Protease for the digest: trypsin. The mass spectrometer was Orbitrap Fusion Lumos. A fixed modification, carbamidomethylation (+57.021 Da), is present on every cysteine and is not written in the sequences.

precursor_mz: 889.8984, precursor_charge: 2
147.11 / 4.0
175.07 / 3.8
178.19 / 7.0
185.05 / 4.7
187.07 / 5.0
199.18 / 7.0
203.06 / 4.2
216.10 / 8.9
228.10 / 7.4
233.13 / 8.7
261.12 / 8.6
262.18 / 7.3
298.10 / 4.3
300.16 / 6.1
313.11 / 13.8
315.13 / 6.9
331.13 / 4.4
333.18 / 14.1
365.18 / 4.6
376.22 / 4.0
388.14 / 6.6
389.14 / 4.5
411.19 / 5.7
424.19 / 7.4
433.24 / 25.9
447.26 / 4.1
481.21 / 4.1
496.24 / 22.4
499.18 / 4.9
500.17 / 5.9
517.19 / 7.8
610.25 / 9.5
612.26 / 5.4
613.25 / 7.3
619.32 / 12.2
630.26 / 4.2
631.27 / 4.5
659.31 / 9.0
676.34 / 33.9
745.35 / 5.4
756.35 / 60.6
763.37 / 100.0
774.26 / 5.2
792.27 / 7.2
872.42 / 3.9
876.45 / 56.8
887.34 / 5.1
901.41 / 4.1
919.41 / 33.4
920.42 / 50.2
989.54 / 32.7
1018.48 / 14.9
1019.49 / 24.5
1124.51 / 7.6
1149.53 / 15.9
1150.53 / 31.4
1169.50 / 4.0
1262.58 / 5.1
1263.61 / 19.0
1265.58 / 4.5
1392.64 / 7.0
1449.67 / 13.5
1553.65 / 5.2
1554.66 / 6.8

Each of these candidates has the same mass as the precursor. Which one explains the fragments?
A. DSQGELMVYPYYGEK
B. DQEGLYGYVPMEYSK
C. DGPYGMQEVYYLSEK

A fits best.

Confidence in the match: confident
Fragment annotation:
y(1)	147.11
a(2)	175.07
b(2)-H2O	185.05
b(2)	203.06
int(GEL)	300.16
b(3)-H2O	313.11
int(QGE)	315.13
b(3)	331.13
y(3)	333.18
b(4)	388.14
int(YPY)	424.19
int(PYYG)	481.21
y(4)	496.24
b(5)-H2O	499.18
b(5)	517.19
int(PYYGE)	610.25
b(6)-H2O	612.26
b(6)-NH3	613.25
y(5)	659.31
y(6)	756.35
y(7)-H2O	901.41
y(7)	919.41
y(8)	1018.48
y(9)	1149.53